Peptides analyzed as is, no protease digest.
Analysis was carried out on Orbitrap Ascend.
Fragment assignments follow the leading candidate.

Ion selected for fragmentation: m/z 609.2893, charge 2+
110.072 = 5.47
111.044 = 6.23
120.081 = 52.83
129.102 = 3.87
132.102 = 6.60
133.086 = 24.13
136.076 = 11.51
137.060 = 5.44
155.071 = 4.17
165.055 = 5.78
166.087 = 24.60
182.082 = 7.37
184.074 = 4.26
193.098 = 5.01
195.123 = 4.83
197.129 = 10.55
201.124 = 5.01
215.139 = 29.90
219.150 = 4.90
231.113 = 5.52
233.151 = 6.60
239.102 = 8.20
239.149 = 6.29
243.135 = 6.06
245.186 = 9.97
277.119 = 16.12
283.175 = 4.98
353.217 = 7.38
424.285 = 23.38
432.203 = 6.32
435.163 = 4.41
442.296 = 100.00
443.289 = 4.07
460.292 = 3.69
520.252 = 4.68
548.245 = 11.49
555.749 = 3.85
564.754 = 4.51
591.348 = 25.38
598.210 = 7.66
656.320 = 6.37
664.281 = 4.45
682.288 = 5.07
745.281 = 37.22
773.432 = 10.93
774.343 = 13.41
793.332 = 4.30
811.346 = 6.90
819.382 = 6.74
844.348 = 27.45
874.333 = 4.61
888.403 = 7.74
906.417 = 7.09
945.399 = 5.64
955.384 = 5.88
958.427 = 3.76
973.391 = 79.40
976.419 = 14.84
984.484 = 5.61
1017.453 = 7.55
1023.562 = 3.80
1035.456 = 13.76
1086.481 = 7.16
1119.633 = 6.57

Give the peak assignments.
132.102,y1+ +L
245.186,y2+ +L
598.210,b5+
745.281,b6+ +F
844.348,b7+ +V
973.391,b8+ +E
1086.481,b9+ +L
955.384,b8-H2O+
945.399,a8+
110.072,Imm-H
120.081,Imm-F

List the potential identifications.
THDEDFVELL (very strong)

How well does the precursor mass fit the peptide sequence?
Calculated m/z: 609.2879; error: +2.4 ppm.

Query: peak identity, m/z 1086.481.
m/z 1086.481 is labelled b9+, which refers to the first 9 residues (THDEDFVEL), charge 1+.

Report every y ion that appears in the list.
y1 and y2.